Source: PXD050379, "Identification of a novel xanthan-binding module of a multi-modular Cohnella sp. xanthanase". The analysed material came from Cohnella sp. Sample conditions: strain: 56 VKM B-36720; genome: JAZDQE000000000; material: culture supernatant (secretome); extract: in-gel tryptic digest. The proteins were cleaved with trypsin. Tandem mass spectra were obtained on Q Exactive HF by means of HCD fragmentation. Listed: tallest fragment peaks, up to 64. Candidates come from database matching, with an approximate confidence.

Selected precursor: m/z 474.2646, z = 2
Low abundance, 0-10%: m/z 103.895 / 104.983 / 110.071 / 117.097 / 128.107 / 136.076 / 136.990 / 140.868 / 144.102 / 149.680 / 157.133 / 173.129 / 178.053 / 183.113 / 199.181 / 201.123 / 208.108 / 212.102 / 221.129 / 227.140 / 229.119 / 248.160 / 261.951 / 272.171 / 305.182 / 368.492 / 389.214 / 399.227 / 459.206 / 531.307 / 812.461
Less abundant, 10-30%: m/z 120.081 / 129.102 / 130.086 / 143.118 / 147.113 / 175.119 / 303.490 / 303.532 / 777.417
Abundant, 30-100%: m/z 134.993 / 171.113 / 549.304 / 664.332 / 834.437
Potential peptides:
  LGIDPFGTK (prob. 99%)
Chemical formula: C44H70N10O13; Calculated monoisotopic mass: 946.5124 Da; Intensity explained: 63%; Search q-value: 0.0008; Source protein: Lysine--tRNA ligase (lysS, A0ABT6TR65)
Explained peaks:
ion	m/z
Imm-F	120.08
y1-H2O	129.10
y1-NH3	130.09
a2	143.12
y1	147.11
b2	171.11
ID-CO internal	201.12
ID internal	229.12
y2	248.16
y3	305.18
y7²⁺	389.21
b4	399.23
y5	549.30
y6	664.33
y7	777.42
y8	834.44